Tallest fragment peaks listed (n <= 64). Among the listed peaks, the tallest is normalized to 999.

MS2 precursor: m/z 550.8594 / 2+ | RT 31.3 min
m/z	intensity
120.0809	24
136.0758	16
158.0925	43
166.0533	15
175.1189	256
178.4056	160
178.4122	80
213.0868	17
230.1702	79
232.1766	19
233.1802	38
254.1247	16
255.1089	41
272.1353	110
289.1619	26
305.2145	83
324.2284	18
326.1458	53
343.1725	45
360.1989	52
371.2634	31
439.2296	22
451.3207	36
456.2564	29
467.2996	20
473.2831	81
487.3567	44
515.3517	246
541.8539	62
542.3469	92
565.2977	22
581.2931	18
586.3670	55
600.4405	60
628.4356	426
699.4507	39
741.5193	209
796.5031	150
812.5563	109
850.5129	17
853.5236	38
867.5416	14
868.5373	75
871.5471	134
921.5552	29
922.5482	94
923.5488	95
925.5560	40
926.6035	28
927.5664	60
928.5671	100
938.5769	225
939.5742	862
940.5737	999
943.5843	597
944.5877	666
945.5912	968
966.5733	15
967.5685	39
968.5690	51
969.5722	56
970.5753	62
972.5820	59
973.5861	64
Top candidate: (tmtpro)-PLILANR
Posterior probability: 90%
Modifications: a TMTpro tag on the N-terminus
Monoisotopic mass: 1099.7038 Da
Cleavages seen: 6 of 6
Observed mass: 1099.704 Da
Order not fixed by the main ion series: none
Fragment ions: y1 175.1189, y2 289.1619, y3 360.1989, y4 473.2831, y5 586.3670, y6 699.4507, b2 515.3517, b3 628.4356, b4 741.5193, b5 812.5563, b6 926.6035, y1-NH3 158.0925, y2-NH3 272.1353, y3-NH3 343.1725, y4-NH3 456.2564, a2 487.3567, a3 600.4405, p-H2O++ 541.8539, p-NH3++ 542.3469, whole tag 305.2145

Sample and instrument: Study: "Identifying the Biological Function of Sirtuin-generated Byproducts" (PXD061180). The sample originates from Homo sapiens. The sample: strain: HCT116; material: cell lysate; extract: soluble fraction after 48-58 °C heat gradient; multiplexed treatments: water control, O-acetyl-ADP-ribose, ADP-ribose, nicotinamide, NAD, AMP (1 mM each). Digestion protease: trypsin. Instrument used: Orbitrap Fusion Lumos. Fragmentation used: HCD.